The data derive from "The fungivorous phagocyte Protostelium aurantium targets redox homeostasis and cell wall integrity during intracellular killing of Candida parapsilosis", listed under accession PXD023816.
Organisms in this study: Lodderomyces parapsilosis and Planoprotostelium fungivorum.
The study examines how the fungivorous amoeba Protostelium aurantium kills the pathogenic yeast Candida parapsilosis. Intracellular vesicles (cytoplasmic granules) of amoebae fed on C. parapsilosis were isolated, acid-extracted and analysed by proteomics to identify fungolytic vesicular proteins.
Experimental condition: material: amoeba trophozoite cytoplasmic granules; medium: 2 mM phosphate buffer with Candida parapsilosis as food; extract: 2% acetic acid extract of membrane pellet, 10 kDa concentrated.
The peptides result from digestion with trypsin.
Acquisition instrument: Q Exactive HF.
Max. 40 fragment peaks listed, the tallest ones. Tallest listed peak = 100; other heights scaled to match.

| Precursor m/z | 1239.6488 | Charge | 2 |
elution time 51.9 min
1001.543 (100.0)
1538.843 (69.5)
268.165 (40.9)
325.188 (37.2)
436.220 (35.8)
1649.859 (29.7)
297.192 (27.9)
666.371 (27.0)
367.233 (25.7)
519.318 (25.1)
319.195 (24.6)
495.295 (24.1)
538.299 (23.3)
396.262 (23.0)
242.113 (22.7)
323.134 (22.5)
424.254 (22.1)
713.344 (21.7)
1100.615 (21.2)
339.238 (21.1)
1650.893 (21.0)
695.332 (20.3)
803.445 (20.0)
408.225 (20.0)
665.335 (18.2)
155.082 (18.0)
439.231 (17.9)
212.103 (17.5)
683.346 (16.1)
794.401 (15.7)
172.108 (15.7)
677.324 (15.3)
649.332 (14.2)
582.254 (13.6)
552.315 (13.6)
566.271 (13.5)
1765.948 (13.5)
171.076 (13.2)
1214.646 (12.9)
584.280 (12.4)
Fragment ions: 319.195 y3 +TAK, 519.318 y5 +TV, 666.371 y6 +F, 803.445 y7 +H, 1001.543 y9 +PT, 1100.615 y10 +V, 1214.646 y11 +N, 1538.843 y14 +PVQ, 1765.948 y16 +VQ, 713.344 b8, 1649.859 y15-NH3, 171.076 b2-H2O, 242.113 b3-H2O, 582.254 b7-H2O, 695.332 b8-H2O, 794.401 b9-H2O, 155.082 int(GP), 212.103 int(GPG), 268.165 int(PGL), 325.188 int(VQP), 367.233 int(PGLV), 424.254 int(VQPV), 439.231 int(PVQN), 495.295 int(PGLVQ), 538.299 int(PVQNV), 584.280 int(PTHFT), 683.346 int(PTHFTV)
Interpretation: STAEGPGLVQPVQNVPTHFTVTAK - 90%
PTMs: none | Mass error: -3.4 ppm | Cleavages seen: 9 of 23 | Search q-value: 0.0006 | Organism: Planoprotostelium fungivorum | Precursor neutral mass: 2477.283 Da | Residues whose order the peaks leave open: S1-L8, V9-Q10, P11-Q13, P16-T17, T20-V21, T22-K24